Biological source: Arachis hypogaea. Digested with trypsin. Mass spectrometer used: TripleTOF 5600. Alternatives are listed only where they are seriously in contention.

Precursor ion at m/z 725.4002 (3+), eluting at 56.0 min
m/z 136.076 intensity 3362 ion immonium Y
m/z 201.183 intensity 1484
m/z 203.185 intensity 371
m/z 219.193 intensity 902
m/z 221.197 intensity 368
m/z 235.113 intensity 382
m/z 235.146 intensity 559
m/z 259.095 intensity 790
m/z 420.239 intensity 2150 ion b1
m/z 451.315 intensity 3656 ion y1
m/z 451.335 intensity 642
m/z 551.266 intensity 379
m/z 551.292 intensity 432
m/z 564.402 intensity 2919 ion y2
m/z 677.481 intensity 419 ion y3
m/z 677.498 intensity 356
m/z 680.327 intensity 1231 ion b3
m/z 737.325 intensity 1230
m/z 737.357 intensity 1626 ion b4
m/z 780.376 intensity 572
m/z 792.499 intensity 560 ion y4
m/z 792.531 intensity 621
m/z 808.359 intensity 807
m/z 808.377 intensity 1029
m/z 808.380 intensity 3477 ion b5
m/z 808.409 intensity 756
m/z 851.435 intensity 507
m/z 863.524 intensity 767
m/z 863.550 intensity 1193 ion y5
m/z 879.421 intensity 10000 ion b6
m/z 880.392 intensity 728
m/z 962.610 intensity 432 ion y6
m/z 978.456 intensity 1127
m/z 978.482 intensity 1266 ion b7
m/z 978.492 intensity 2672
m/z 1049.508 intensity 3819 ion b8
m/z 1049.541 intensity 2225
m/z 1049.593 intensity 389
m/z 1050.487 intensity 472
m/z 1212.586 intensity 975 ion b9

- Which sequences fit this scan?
  1. (+304.21)-DMEGAAVAYVADLLK(+304.21): near certain

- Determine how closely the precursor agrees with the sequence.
  Theoretical m/z 725.4044; mass error -5.8 ppm.

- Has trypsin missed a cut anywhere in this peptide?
  No, none.

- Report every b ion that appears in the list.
  b1, b3, b4, b5, b6, b7, b8 and b9.